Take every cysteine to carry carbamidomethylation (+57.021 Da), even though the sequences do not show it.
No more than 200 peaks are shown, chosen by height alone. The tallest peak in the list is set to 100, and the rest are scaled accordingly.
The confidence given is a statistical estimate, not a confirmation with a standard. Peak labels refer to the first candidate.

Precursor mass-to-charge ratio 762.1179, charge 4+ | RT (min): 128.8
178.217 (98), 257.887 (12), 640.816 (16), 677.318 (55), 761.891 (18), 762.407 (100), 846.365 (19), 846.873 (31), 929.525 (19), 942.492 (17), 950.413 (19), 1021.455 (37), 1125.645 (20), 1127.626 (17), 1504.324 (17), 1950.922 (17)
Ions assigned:
mz,ion
677.32,y7
950.41,y10
1021.46,y11
846.37,y17^2
942.49,b8
846.87,y17^2 M+1
Hits: {"KHEFLTSVLDALSTDMVHAASDPSSSSGR": 0.60, "something unlisted": 0.40}
Precursor neutral mass: 3044.442 Da

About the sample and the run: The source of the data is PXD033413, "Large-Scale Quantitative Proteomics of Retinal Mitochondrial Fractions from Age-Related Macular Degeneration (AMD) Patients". The sample analysed here came from Homo sapiens. Conditions of this sample: material: retinal pigment epithelium, organelle-enriched fraction; clinical group: early AMD (Minnesota Grading System stage 2). The digesting enzyme was trypsin. The instrument was Orbitrap Fusion Lumos.